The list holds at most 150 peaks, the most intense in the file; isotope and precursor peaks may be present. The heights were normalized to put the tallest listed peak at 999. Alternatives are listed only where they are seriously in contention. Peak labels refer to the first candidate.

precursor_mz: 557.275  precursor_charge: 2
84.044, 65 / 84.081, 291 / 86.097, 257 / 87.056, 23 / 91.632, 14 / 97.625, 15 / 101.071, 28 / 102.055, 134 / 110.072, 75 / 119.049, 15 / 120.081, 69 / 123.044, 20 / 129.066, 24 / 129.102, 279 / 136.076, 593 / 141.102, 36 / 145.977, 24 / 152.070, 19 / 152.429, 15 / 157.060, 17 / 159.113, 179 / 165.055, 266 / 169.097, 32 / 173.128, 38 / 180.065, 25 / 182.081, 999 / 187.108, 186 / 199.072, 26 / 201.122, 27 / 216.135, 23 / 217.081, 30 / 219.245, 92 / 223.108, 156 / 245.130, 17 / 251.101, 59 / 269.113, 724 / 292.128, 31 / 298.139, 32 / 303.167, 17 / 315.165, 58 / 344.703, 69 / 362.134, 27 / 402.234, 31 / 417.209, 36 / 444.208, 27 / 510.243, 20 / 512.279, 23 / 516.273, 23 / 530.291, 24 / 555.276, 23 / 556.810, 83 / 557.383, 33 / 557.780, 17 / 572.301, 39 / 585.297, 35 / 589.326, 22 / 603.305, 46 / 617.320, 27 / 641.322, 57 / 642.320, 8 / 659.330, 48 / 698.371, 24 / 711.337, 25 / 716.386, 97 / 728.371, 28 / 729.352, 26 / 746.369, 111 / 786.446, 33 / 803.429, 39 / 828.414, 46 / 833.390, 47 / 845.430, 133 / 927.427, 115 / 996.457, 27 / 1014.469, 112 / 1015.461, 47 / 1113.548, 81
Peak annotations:
84.044 → E-H2O immonium
84.081 → K-NH3 immonium
86.097 → L/I immonium
87.056 → N immonium
102.055 → E immonium
136.076 → Y immonium
159.113 → a2
169.097 → b2-H2O
173.128 → SL-CO internal
182.081 → y1
187.108 → b2
199.072 → ES-H2O internal
201.122 → SL internal
217.081 → ES internal
251.101 → y2-H2O
269.113 → y2
303.167 → SSK internal
315.165 → NSL internal
402.234 → b4
417.209 → SSKN internal
444.208 → NSLE internal
516.273 → b5
585.297 → b6-H2O
603.305 → b6
698.371 → b7-H2O
716.386 → b7
828.414 → b8-NH3
845.430 → b8
927.427 → y8
996.457 → y9-H2O
1014.469 → y9
Best hit: VSSKNSLESY
Match probability: 99%
Elemental formula: C47H76N12O19 | Calculated mass: 1112.5350 Da | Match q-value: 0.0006 | Protein match: Heat shock cognate 71 kDa protein (HSPA8, P11142) | Position in protein: 536-545 | Species: Homo sapiens

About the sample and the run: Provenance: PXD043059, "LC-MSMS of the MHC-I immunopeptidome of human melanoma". The sample was sourced from Homo sapiens. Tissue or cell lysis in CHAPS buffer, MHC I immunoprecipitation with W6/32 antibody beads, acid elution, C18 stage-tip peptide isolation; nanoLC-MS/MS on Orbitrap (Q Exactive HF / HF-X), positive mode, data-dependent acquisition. Sample conditions: extract: MHC class I immunoprecipitated peptides. Note that the peptides were measured with no protease digestion.